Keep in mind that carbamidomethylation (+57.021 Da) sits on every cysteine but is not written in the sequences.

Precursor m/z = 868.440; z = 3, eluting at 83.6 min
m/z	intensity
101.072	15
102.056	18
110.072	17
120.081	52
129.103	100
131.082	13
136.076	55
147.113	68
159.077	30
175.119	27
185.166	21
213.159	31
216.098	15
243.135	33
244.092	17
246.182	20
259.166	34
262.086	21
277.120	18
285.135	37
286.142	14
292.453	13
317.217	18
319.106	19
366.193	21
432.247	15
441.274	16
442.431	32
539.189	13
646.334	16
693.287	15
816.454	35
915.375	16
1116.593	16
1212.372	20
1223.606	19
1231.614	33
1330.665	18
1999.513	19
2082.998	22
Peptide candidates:
  ASNEGNM[Oxidation]IVIEVVDDGKGIDVDAVK, 90%
PTMs: oxidation on M7; Chemical formula: C109H183N29O42S; Calculated monoisotopic mass: 2602.2796 Da; Bond coverage: 10 of 24; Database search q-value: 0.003; Precursor neutral mass: 2602.298 Da; Order not fixed by the main ion series: A1-S2, N3-V12, D15-K17, G18-I19, D20-V21
Peak assignments:
* 102.06 = imm(E)
* 129.10 = y1-H2O
* 131.08 = a2
* 147.11 = y1
* 159.08 = b2
* 246.18 = y2
* 286.14 = internal GID
* 317.22 = y3
* 319.11 = internal GNM[Oxidation]
* 432.25 = y4
* 441.27 = internal VIEV
* 646.33 = y6
* 816.45 = y8
* 915.38 = b9-NH3
* 1116.59 = y11
* 1231.61 = y12
* 1330.67 = y13

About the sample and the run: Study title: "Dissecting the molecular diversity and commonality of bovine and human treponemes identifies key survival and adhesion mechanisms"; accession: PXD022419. Recorded for this sample: organism: Treponema sp. T19; material: cell pellet. The proteins were cleaved with trypsin. Data acquired on Q Exactive.